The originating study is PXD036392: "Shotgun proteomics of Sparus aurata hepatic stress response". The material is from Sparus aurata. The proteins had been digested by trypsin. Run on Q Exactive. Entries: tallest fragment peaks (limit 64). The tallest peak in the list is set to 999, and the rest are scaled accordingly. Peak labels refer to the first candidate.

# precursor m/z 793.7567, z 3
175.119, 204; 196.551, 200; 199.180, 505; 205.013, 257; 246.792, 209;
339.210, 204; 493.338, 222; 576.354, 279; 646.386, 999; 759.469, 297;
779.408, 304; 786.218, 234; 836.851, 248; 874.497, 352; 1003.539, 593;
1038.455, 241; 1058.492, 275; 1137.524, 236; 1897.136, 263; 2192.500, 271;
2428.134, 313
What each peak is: 175.119 = y1, 646.386 = y6, 759.469 = y7, 874.497 = y8, 1003.539 = y9, 779.408 = b7
Proposed sequence: GDPPLWLALENGLEDIASTLVR
How sure: 90%
Modifications: none
Chemical formula: C107H171N27O34
Calculated mass: 2378.2482 Da
Precursor mass error: +0.0 ppm
Intensity explained: 41%
Bonds covered: 6 of 21
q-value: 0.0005
From protein: Ankyrin repeat and FYVE domain containing 1 (ANKFY1, A0A671U098)
Species: Sparus aurata
Precursor neutral mass: 2378.248 Da